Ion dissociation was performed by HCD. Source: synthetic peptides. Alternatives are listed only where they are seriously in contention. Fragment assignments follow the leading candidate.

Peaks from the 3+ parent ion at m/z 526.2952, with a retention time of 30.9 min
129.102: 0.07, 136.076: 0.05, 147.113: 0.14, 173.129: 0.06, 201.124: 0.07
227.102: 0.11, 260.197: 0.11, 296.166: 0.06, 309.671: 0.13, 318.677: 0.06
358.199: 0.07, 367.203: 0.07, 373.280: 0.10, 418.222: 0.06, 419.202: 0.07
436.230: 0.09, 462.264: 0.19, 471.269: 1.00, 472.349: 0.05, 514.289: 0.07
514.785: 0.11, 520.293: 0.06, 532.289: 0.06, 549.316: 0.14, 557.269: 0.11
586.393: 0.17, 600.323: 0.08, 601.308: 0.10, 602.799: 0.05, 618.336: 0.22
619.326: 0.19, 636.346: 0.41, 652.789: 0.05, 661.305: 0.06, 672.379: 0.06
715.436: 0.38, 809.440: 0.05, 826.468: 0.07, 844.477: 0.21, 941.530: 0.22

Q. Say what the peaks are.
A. [(147.11, "y1"), (260.20, "y2"), (373.28, "y3"), (472.35, "y4"), (586.39, "y5"), (715.44, "y6"), (844.48, "y7"), (941.53, "y8"), (471.27, "y8^2"), (514.79, "y9^2"), (436.23, "b4"), (549.32, "b5"), (636.35, "b6"), (318.68, "b6^2"), (367.20, "b7^2"), (602.80, "b11^2"), (129.10, "y1-18"), (826.47, "y7-18"), (462.26, "y8-18^2"), (418.22, "b4-18"), (419.20, "b4-17"), (532.29, "b5-17"), (618.34, "b6-18"), (619.33, "b6-17"), (309.67, "b6-18^2"), (358.20, "b7-18^2"), (520.29, "precursor-18^3"), (173.13, "internal LS-28"), (201.12, "internal LS"), (227.10, "internal PE")]

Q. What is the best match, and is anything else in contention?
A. QVHALSPEENVIIK, high

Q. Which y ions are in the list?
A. y1, y2, y3, y4, y5, y6, y7, y8 and y9.

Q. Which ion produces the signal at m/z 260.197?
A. The signal at m/z 260.197 is annotated y2: the last 2 residues (IK), charge 1+.